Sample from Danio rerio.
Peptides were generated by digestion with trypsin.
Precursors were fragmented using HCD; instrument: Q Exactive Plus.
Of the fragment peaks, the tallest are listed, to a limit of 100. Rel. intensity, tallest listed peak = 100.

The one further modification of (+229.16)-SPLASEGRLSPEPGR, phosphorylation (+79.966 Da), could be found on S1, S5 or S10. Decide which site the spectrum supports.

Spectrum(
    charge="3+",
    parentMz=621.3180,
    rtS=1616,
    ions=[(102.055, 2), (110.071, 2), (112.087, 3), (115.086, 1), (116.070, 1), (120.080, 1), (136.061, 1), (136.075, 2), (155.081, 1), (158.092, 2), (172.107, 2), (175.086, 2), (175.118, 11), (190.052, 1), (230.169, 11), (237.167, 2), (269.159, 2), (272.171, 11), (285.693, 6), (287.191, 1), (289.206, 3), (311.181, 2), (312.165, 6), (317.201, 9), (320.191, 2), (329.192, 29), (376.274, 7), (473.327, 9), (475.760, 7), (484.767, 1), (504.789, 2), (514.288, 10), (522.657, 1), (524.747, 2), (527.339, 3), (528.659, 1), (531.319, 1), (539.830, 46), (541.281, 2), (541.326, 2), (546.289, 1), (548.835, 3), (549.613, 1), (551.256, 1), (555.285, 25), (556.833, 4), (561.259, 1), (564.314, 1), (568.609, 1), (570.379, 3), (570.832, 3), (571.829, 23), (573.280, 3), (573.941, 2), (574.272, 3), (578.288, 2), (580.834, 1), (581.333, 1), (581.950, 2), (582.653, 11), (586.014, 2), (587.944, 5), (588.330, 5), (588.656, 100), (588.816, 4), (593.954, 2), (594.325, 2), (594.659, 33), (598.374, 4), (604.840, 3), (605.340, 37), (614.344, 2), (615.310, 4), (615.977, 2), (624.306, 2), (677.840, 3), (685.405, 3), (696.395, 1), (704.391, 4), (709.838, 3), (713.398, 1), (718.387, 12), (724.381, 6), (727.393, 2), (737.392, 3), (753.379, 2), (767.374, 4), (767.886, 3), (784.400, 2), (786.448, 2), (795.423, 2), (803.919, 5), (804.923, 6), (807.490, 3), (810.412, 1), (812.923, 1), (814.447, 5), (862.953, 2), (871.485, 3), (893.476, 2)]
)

The ions b8++ at 514.288, b9++ at 570.832 and b6 at 814.447 fit S10 and not S5. S10, not S1, is consistent with b1 at 317.201, b8++ at 514.288 and b6 at 814.447. Site = S10; peptide = (+229.16)-SPLASEGRLS(+79.97)PEPGR.

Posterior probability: 99%
Ion assignments:
175.118: y1
329.192: y3
555.285: y5
524.747: y9++
317.201: b1
527.339: b3
598.374: b4
685.405: b5
814.447: b6
514.288: b8++
570.832: b9++
767.374: b12++
158.092: y1-NH3
311.181: y3-H2O
312.165: y3-NH3
624.306: y6-H3PO4
737.392: y7-H3PO4
475.760: y9-H3PO4++
724.381: y14-H3PO4++
605.340: b10-H3PO4++
718.387: b12-H3PO4++
795.423: b14-H3PO4++
289.206: a1
570.379: a4
786.448: a6
588.656: prec-H3PO4+++
615.310: prec-H2O+++
155.081: internal-PG
102.055: E immonium
112.087: R-NH3 immonium
230.169: cleaved tag